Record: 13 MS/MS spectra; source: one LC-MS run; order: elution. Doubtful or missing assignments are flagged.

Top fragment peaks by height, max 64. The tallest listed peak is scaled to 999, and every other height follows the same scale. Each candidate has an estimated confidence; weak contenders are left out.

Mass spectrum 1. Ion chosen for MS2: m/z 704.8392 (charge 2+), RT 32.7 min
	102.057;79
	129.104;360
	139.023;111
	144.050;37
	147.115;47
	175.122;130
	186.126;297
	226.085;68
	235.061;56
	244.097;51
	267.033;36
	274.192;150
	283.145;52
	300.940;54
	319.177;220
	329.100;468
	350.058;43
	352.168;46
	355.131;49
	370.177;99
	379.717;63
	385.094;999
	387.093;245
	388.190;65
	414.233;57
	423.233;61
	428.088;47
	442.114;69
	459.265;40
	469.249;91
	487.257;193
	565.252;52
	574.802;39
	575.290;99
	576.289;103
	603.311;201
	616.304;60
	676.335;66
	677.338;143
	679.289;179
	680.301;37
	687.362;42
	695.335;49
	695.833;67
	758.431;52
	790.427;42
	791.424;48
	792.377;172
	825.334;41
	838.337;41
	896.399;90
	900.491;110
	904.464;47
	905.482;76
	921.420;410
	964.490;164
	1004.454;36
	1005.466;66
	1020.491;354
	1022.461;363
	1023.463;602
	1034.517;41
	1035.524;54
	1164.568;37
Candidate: SDGKVEINMDGSR with an M+1 precursor [0.99]
Ion assignments: 102.057 = immonium E, 175.122 = y1, 319.177 = y3, 370.177 = b4-18, 388.190 = b4, 459.265 = a5, 469.249 = b5-18, 487.257 = b5, 565.252 = b11-17(2+), 574.802 = y10(2+), 603.311 = y11(2+), 616.304 = b6, 679.289 = y6, 695.335 = precursor-18(2+), 695.833 = precursor-17(2+), 792.377 = y7, 921.420 = y8, 1020.491 = y9

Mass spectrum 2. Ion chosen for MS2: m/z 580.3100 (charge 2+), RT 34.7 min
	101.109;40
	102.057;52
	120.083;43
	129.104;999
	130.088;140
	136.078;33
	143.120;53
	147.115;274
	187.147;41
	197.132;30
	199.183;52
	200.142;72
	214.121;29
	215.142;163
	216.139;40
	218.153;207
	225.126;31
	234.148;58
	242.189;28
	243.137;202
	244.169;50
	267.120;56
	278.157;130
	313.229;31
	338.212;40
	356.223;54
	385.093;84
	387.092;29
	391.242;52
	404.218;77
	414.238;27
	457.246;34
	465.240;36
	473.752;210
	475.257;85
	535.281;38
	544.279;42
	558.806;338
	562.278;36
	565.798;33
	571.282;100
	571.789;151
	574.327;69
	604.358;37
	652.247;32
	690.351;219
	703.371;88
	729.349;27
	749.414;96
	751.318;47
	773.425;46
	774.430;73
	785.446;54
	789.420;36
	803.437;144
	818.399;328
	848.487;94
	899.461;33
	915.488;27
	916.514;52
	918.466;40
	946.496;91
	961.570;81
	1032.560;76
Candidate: (carb)-GLKDEVAGEAK [0.90]
Ion assignments: 101.109 = immonium K, 102.057 = immonium E, 129.104 = y1-18, 130.088 = y1-17, 147.115 = y1, 200.142 = y2-18, 214.121 = b2, 218.153 = y2, 404.218 = y4, 457.246 = b4, 465.240 = y9-17(2+), 473.752 = y9(2+), 475.257 = y5, 574.327 = y6, 703.371 = y7, 818.399 = y8, 946.496 = y9

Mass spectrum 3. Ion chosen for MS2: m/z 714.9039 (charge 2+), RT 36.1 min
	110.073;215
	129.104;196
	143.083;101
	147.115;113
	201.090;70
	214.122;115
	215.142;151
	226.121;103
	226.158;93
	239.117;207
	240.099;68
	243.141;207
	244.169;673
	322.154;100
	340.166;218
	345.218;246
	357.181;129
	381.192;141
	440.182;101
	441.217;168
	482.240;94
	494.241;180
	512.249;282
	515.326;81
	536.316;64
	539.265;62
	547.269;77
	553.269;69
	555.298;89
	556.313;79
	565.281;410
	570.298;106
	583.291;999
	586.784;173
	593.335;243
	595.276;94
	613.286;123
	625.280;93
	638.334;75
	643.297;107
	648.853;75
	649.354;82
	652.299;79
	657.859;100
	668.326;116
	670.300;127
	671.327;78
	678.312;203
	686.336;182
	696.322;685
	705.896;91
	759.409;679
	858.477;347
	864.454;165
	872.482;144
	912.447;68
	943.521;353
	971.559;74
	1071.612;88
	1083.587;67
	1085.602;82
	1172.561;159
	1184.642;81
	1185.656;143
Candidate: IENKADELGITPK with an M+1 precursor [0.99]
Ion assignments: 129.104 = y1-18, 147.115 = y1, 215.142 = a2, 226.158 = y2-18, 244.169 = y2, 345.218 = y3, 357.181 = b3, 515.326 = y5, 536.316 = y10(2+), 556.313 = b5, 593.335 = y11(2+), 648.853 = y12-18(2+), 649.354 = y12-18(2+) isotope, 657.859 = y12(2+), 872.482 = y8, 943.521 = y9, 1071.612 = y10, 1083.587 = b10, 1185.656 = y11

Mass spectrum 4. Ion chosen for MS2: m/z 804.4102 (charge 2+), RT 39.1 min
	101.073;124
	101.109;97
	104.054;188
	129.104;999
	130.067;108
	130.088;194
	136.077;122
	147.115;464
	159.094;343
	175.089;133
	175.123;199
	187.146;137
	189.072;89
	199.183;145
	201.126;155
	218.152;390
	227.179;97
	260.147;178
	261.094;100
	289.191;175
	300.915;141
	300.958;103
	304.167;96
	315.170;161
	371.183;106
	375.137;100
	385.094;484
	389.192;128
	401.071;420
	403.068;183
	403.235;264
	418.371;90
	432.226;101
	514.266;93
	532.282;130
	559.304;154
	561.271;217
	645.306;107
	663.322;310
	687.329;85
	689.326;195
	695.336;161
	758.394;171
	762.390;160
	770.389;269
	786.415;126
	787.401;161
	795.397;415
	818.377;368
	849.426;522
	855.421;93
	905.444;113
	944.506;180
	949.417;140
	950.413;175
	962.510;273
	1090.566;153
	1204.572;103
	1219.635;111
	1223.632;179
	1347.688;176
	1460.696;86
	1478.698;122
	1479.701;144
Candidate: KMEQQLSVMENAAK with an M+1 precursor [0.99]
Ion assignments: 101.073 = immonium Q, 101.109 = a1, 104.054 = immonium M, 129.104 = y1-18, 130.088 = y1-17, 147.115 = y1, 201.126 = y2-17, 218.152 = y2, 260.147 = b2, 261.094 = ME internal, 289.191 = y3, 371.183 = b3-18, 375.137 = MEN internal, 389.192 = b3, 403.235 = y4, 514.266 = y5-18, 532.282 = y5, 645.306 = b5, 663.322 = y6, 695.336 = b12(2+), 758.394 = b6, 762.390 = y7, 795.397 = precursor-17(2+), 849.426 = y8, 944.506 = b8, 962.510 = y9, 1090.566 = y10, 1204.572 = b10, 1347.688 = y12, 1460.696 = b13, 1478.698 = y13, 1479.701 = y13 isotope

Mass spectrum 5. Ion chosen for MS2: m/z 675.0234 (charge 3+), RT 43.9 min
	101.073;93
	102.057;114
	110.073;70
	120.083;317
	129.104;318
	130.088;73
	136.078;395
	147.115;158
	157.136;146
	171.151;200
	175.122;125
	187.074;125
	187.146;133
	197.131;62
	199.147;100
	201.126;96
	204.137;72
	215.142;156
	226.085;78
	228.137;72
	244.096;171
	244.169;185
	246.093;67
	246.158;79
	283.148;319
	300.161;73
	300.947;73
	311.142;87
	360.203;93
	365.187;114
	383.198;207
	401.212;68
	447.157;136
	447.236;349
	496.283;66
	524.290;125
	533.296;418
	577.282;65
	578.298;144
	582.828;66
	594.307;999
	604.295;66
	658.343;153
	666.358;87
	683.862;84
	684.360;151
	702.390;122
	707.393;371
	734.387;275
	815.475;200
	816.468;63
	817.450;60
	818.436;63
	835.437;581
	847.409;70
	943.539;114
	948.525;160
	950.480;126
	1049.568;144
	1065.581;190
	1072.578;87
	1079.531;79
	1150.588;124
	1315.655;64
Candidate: KTGINSTLQENEIFSANR with an M+1 precursor [0.99]
Ion assignments: 101.073 = immonium Q, 102.057 = immonium E, 120.083 = immonium F, 175.122 = y1, 360.203 = y3, 447.236 = y4, 577.282 = y5-17, 594.307 = y5, 604.295 = y10(2+), 658.343 = b12(2+), 702.390 = b7, 707.393 = y6, 815.475 = b8, 818.436 = y7-18, 943.539 = b9, 950.480 = y8, 1072.578 = b10, 1079.531 = y9, 1315.655 = b12

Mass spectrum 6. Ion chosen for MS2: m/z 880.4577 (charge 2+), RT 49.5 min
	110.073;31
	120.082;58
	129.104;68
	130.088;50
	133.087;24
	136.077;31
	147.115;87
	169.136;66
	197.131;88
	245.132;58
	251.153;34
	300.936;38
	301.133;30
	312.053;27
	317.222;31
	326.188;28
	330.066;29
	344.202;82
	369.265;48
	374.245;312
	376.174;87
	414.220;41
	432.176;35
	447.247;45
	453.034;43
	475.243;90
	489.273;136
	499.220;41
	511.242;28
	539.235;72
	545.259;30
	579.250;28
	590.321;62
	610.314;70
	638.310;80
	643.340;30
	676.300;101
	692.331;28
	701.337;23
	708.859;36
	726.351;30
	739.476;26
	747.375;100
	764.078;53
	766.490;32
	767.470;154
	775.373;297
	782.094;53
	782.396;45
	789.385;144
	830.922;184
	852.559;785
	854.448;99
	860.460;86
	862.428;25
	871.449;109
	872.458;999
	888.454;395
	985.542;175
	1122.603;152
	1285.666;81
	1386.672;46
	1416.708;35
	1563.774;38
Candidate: VPFMYHIPGQTN(deam)GGIK [0.99]
Ion assignments: 110.073 = immonium H, 120.082 = immonium F, 129.104 = y1-18, 130.088 = y1-17, 136.077 = immonium Y, 147.115 = y1, 169.136 = a2, 197.131 = b2, 245.132 = PF internal, 251.153 = HI internal, 301.133 = YH internal, 317.222 = y3, 326.188 = b3-18, 344.202 = b3, 374.245 = y4, 376.174 = PFM internal, 414.220 = YHI internal, 432.176 = MYH internal, 447.247 = a4, 475.243 = b4, 489.273 = y5, 499.220 = PGQTN(deam) internal, 545.259 = MYHI internal, 579.250 = FMYH internal, 590.321 = y6, 610.314 = a5, 638.310 = b5, 643.340 = y12(2+), 676.300 = PFMYH internal, 708.859 = y13(2+), 747.375 = a6, 775.373 = b6, 782.396 = y14(2+), 789.385 = PFMYHI internal, 830.922 = y15(2+), 854.448 = y9-18, 860.460 = a7, 871.449 = precursor-18(2+), 872.458 = y9, 888.454 = b7, 985.542 = y10, 1122.603 = y11, 1285.666 = y12, 1386.672 = b12, 1416.708 = y13, 1563.774 = y14

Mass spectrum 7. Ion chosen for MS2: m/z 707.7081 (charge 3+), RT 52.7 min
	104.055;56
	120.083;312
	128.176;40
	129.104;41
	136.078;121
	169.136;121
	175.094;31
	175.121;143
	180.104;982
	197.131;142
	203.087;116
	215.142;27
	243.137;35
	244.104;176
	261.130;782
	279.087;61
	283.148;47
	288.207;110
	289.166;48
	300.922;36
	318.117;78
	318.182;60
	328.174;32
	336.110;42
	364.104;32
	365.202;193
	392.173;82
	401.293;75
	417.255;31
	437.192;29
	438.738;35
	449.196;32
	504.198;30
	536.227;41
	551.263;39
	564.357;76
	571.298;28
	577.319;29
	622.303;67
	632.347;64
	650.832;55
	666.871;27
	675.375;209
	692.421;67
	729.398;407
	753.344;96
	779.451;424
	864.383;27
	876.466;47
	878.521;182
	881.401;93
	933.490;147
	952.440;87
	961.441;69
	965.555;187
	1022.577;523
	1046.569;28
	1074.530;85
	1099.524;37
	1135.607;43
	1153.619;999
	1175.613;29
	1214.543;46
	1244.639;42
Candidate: YFTKEEYLLGFPSQVGGGK with an M+1 precursor [0.90]
Ion assignments: 120.083 = immonium F, 129.104 = y1-18, 136.078 = immonium Y, 283.148 = a2, 318.182 = y4, 365.202 = y8(2+), 417.255 = y5, 438.738 = y9(2+), 632.347 = y7, 729.398 = y8, 876.466 = y9, 933.490 = y10, 961.441 = b7, 1046.569 = y11, 1074.530 = b8, 1244.639 = b10

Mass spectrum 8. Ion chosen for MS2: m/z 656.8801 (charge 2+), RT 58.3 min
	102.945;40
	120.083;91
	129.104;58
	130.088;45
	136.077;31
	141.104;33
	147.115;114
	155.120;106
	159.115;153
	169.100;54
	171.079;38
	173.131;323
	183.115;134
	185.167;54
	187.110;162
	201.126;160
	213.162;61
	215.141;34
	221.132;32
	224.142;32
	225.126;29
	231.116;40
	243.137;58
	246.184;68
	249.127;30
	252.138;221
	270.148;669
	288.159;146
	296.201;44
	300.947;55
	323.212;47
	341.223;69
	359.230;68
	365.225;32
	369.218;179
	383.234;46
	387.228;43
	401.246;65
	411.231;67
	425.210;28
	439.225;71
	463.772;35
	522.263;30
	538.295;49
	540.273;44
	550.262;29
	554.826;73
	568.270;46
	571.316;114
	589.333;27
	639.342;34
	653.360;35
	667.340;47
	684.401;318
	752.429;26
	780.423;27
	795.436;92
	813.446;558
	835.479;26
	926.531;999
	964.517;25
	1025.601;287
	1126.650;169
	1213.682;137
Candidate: VSTVLELN(-nh3)DLVK [0.70]
Ion assignments: 129.104 = y1-18, 130.088 = y1-17, 147.115 = y1, 159.115 = a2, 169.100 = b2-18, 173.131 = TV-28 internal, 183.115 = TV-18 internal, 185.167 = VL-28 internal, 187.110 = b2, 201.126 = TV internal, 213.162 = VL internal, 215.141 = LE-28 internal, 225.126 = LE-18 internal, 243.137 = LE internal, 246.184 = y2, 270.148 = b3-18, 288.159 = b3, 369.218 = b4-18, 387.228 = b4, 401.246 = STVL internal, 425.210 = N(-nh3)DLV internal, 439.225 = LN(-nh3)DL internal, 463.772 = y8(2+), 554.826 = y10-18(2+), 571.316 = y5, 684.401 = y6, 795.436 = y7-18, 813.446 = y7, 926.531 = y8, 1025.601 = y9, 1126.650 = y10, 1213.682 = y11

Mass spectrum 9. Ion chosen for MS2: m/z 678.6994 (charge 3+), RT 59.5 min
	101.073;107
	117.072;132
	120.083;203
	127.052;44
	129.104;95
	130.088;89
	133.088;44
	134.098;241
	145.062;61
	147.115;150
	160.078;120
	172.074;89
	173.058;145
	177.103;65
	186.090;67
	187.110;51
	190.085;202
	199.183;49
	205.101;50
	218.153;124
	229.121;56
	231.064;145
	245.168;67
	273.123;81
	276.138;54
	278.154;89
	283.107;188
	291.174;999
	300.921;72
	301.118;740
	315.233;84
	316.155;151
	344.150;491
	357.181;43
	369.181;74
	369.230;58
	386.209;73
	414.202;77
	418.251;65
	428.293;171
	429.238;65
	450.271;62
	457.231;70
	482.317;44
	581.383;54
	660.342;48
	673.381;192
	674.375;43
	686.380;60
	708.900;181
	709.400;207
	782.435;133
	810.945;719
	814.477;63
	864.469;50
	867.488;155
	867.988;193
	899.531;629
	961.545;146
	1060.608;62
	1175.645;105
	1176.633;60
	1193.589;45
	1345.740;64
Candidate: N(deam)GQIGFAGLDVFKEEPLAK [0.98]
Ion assignments: 101.073 = immonium Q, 120.083 = immonium F, 129.104 = y1-18, 130.088 = y1-17, 145.062 = a2, 147.115 = y1, 173.058 = b2, 177.103 = GF-28 internal, 186.090 = GQ internal, 205.101 = GF internal, 218.153 = y2, 229.121 = LD internal, 273.123 = a3, 276.138 = GFA internal, 283.107 = b3-18, 301.118 = b3, 357.181 = AGLD internal, 386.209 = a4, 414.202 = b4, 428.293 = y4, 673.381 = y12(2+), 686.380 = y6, 708.900 = y13(2+), 709.400 = y13(2+) isotope, 782.435 = y14(2+), 810.945 = y15(2+), 814.477 = y7, 867.488 = y16(2+), 867.988 = y16(2+) isotope, 961.545 = y8, 1060.608 = y9, 1175.645 = y10

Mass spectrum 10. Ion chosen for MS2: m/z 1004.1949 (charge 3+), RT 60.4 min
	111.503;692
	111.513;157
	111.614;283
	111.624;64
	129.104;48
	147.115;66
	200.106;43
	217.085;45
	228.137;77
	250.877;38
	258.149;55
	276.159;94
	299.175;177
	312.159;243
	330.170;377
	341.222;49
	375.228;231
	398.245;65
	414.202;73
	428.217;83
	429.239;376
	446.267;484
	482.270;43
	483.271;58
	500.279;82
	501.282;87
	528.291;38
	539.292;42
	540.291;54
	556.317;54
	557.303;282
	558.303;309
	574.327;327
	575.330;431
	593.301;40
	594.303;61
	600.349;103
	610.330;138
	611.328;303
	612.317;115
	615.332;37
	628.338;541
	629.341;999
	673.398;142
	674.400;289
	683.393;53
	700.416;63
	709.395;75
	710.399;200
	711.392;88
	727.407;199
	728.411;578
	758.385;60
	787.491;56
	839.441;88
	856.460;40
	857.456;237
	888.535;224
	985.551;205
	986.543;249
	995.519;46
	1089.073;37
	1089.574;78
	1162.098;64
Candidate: unidentified

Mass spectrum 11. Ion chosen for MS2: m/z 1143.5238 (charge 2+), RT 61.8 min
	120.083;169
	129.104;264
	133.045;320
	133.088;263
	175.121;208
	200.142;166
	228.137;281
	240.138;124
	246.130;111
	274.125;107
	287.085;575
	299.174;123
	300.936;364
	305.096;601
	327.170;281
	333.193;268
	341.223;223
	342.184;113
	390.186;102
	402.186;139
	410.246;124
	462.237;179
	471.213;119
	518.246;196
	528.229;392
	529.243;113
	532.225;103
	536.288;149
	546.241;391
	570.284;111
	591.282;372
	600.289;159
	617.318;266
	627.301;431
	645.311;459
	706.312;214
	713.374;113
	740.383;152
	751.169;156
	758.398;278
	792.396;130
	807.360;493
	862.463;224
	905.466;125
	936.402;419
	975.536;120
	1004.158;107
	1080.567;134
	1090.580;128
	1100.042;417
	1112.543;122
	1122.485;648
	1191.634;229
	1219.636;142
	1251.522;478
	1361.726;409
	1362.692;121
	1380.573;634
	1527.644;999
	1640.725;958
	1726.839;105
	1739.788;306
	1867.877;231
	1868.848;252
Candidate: GSC(cam)IGAVLFEEWETDEESAR with an M+1 precursor [0.99]
Ion assignments: 120.083 = immonium F, 133.045 = immonium C(cam), 175.121 = y1, 228.137 = GAV internal, 246.130 = C(cam)I-28 internal, 274.125 = C(cam)I internal, 287.085 = b3-18, 305.096 = b3, 333.193 = y3, 341.223 = IGAV internal, 402.186 = C(cam)IGA internal, 462.237 = y4, 518.246 = a6, 528.229 = b6-18, 546.241 = b6, 591.282 = y5, 617.318 = a7, 627.301 = b7-18, 645.311 = b7, 706.312 = y6, 740.383 = b8-18, 758.398 = b8, 807.360 = y7, 905.466 = b9, 936.402 = y8, 1122.485 = y9, 1251.522 = y10, 1380.573 = y11, 1527.644 = y12, 1640.725 = y13, 1739.788 = y14

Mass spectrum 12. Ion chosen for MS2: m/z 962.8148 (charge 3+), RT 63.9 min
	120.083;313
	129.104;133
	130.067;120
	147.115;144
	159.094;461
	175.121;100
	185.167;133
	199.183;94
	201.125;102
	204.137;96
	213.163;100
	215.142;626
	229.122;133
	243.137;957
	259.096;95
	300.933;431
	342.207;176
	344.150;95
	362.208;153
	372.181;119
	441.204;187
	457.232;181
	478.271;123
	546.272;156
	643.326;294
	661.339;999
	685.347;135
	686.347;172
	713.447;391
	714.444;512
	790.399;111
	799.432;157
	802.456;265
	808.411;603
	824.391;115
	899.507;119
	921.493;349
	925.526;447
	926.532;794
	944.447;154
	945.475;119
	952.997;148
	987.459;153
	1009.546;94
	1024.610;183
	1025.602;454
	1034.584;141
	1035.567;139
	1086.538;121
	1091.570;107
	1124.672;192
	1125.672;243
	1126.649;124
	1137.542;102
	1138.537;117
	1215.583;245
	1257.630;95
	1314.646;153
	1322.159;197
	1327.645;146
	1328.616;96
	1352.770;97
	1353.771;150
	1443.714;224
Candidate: IEESDMYLRPDLTSW(ox)LIFPW(ox)GTGK [0.35]
Ion assignments: 120.083 = immonium F, 129.104 = y1-18, 147.115 = y1, 159.094 = immonium W, 201.125 = DL-28 internal, 204.137 = y2, 215.142 = a2, 229.122 = DL internal, 243.137 = b2, 259.096 = EE internal, 362.208 = y4, 372.181 = b3, 441.204 = b4-18, 546.272 = y5-18, 643.326 = y6-18, 661.339 = y6, 790.399 = y7-18, 808.411 = y7, 921.493 = y8, 1034.584 = y9, 1137.542 = b9, 1138.537 = b9 isotope

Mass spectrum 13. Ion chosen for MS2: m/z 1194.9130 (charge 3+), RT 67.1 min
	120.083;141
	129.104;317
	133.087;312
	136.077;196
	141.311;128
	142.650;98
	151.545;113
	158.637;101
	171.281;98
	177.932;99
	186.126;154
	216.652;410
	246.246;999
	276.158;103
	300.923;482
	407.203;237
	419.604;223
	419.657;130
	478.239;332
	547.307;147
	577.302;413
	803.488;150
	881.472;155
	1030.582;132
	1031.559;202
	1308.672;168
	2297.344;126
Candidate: GKPSVTDFYFDEIDEATTEQN(deam)YIDLIVAMEK [0.35]; or GKPSVTDFYFDEIDEATTEQNYIDLIVAMEK with an M+1 precursor [0.15]; or GKPSVTDFYFDEIDEATTEQ(deam)NYIDLIVAMEK [0.10]
A deamidated peptide is hard to tell from a heavier isotope of the unmodified one.
Ion assignments, assuming the first: 120.083 = immonium F, 129.104 = y1-18, 133.087 = b3-18(2+), 136.077 = immonium Y, 186.126 = b2, 276.158 = y2, 407.203 = y3, 478.239 = y4, 577.302 = y5, 803.488 = y7

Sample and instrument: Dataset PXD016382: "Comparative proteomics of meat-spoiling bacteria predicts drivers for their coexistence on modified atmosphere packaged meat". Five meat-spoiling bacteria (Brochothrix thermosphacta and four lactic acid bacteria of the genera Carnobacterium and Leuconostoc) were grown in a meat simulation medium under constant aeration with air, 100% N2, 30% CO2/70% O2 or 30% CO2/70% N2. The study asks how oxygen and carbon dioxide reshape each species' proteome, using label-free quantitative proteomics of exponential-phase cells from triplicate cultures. Recorded for this sample: material: bacterial cells; medium: meat simulation medium; time: exponential growth phase. Proteins were proteolysed with trypsin. Fragmentation was carried out by HCD, with Q Exactive HF-X as the instrument.